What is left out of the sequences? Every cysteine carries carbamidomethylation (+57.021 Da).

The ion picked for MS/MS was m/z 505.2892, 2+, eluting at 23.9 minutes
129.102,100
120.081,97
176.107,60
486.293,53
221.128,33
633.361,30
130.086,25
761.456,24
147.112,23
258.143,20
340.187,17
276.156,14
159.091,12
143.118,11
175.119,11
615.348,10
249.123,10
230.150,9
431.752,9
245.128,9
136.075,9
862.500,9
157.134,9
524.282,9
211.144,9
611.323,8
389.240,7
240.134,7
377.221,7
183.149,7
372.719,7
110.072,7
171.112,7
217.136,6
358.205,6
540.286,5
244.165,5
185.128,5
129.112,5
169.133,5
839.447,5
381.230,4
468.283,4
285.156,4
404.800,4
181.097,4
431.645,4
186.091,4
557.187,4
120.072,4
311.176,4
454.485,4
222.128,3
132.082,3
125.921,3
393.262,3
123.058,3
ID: FTKFPLEK, 99%
Monoisotopic mass: 1008.5644 Da | Precursor error: -0.6 ppm | Intensity explained: 71% | Backbone bonds with an ion: 7 of 7 | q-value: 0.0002 | From protein: EGF-like domain-containing protein (LOC106606371, A0A1S3S0Q1) | Protein's organism: Salmo salar | Precursor neutral mass: 1008.564 Da
Ions assigned:
- 147.112: y_1
- 276.156: y_2
- 389.240: y_3
- 486.293: y_4
- 633.361: y_5
- 761.456: y_6
- 381.230: y_6²⁺
- 862.500: y_7
- 431.752: y_7²⁺
- 249.123: b_2
- 377.221: b_3
- 524.282: b_4
- 311.176: b_5²⁺
- 129.102: y_1-H2O
- 130.086: y_1-NH3
- 258.143: y_2-H2O
- 468.283: y_4-H2O
- 615.348: y_5-H2O
- 372.719: y_6-NH3²⁺
- 221.128: a_2
- 183.149: internal PL-CO
- 211.144: internal PL
- 217.136: internal FP-CO
- 230.150: internal TK
- 245.128: internal FP
- 340.187: internal PLE
- 120.081: imm(F)

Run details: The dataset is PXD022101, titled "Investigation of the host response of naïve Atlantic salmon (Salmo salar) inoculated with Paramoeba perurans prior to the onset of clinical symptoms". The sample was sourced from Salmo salar. Recorded for this sample: material: blood serum. Enzyme used for proteolysis: trypsin. Spectra were acquired by HCD fragmentation; the instrument was Q Exactive.